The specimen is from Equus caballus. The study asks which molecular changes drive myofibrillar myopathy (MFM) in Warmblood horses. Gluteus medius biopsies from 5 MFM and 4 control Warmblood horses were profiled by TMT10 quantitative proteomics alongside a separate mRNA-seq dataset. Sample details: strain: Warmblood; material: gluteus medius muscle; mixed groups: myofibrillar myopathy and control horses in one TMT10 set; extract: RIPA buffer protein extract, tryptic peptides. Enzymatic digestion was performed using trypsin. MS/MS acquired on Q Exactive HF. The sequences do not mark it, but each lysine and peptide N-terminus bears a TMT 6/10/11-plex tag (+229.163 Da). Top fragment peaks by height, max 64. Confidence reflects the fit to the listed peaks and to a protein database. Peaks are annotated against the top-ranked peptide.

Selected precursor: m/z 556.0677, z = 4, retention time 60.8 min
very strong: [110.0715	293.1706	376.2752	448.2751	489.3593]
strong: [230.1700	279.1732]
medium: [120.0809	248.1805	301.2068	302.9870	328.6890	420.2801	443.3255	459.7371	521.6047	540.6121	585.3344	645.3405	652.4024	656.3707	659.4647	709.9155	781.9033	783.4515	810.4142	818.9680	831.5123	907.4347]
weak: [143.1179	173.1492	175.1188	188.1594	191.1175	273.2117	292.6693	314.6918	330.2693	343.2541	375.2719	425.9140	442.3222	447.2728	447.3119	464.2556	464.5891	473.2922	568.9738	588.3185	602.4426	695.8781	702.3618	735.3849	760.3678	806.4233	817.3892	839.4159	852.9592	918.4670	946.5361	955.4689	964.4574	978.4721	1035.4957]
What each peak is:
Imm-H: 110.0715
Imm-F: 120.0809
whole tag: 230.1700
a1+: 273.2117
b3++: 293.1706
b1+: 301.2068
b4++: 328.6890
y1+: 376.2752
a2+: 420.2801
b7+++: 425.9140
b2+: 448.2751
b6++: 459.7371
b8+++: 464.2556
b8+++ isotope: 464.5891
int(DK): 473.2922
y2+: 489.3593
b10+++: 521.6047
b11+++: 540.6121
b3+: 585.3344
int(DKD): 588.3185
y3+: 602.4426
int(DKDG): 645.3405
y8++: 652.4024
b4+: 656.3707
y4+: 659.4647
b8++: 695.8781
y9++: 709.9155
int(FDKD): 735.3849
b10++: 781.9033
y10++: 783.4515
b11++: 810.4142
y11++: 818.9680
y6+: 831.5123
b6+: 918.4670
y7+: 946.5361
Best candidate: AFHAFDKDGDGIIK
Match confidence: 0.99
Mods: only the fixed ones | Formula: C94[13C]12H164N21[15N]3O27 | Backbone bonds with an ion: 12 of 13 | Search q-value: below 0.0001 | Protein: Calpain-3 (CAPN3, A0A5F5Q268) | Location: 795-808 | Protein's organism: Equus caballus | Precursor neutral mass: 2220.242 Da | Residues whose order the peaks leave open: G9-D10